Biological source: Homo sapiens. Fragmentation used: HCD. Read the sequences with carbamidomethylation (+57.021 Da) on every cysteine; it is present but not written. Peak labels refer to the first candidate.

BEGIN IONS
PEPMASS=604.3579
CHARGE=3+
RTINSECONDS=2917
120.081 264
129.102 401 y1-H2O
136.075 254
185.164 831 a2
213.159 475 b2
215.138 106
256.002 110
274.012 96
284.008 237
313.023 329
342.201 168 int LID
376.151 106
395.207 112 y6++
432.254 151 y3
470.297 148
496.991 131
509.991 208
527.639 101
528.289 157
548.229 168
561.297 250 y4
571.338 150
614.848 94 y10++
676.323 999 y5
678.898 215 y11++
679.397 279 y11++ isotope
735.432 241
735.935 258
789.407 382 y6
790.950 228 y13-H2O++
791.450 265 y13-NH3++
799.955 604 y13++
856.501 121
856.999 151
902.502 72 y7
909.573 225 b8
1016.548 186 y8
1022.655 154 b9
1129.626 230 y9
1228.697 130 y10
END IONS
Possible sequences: {"LVNKKVINLIDEERK": "very likely, 90%"}
Modified residues: none
Calculated monoisotopic mass: 1810.0676 Da
Mass error: -8.7 ppm
Intensity explained: 66%
Backbone bonds with an ion: 10 of 14
Observed mass: 1810.052 Da